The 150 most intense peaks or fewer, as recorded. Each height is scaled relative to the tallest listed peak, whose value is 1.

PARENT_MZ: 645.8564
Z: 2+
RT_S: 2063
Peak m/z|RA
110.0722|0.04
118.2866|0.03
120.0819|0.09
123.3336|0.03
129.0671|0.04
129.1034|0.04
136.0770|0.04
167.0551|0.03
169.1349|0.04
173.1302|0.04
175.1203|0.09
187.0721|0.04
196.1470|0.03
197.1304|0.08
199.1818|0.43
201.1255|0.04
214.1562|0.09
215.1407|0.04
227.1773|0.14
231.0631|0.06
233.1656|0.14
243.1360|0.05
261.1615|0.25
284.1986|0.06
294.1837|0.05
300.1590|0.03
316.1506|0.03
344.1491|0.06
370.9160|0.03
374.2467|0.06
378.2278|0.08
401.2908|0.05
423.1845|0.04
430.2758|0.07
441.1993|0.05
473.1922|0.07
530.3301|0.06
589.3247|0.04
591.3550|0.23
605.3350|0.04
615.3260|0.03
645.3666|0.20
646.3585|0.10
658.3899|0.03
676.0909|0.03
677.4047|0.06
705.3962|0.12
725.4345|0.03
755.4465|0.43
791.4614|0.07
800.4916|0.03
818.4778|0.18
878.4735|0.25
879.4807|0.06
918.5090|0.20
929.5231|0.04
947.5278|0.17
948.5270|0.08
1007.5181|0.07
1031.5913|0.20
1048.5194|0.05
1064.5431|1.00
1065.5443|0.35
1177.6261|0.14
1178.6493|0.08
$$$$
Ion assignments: 175.1203: y1, 401.2908: y3, 530.3301: y4, 677.4047: y5, 791.4614: y6, 878.4735: y7, 1007.5181: y8, 1064.5431: y9, 1177.6261: y10, 589.3247: y10(2+), 227.1773: b2, 284.1986: b3, 199.1818: a2, 187.0721: int GE, 215.1407: int EL-28, 243.1360: int EL, 300.1590: int LGE, 120.0819: imm F, 879.4807: y7 13C, 1065.5443: y9 13C
Ranked matches:
* ILGESNFELLR: 0.90
Explained intensity: 45% | Cleavages seen: 9 of 10 | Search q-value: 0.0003 | Observed mass: 1289.698 Da | Order taken from the database: none
Looks chimeric with: DDIELNPSLFK, 2+, precursor 645.83. Ions: 231.0631: b2, 294.1837: y2, 344.1491: b3, 473.1922: b4, 591.3550: y5, 705.3962: y6, 818.4778: y7, 947.5278: y8

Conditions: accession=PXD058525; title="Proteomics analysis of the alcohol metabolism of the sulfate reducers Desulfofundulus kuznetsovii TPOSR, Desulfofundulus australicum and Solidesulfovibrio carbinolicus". Experimental condition: material: cells; genotype: wild type; treatment: electron donor: methanol; dose: 20 mM; medium: sulfate basal medium with cobalt and vitamin B12; time: mid-exponential phase. Digestion: trypsin. Instrument: Orbitrap Exploris 480, HCD.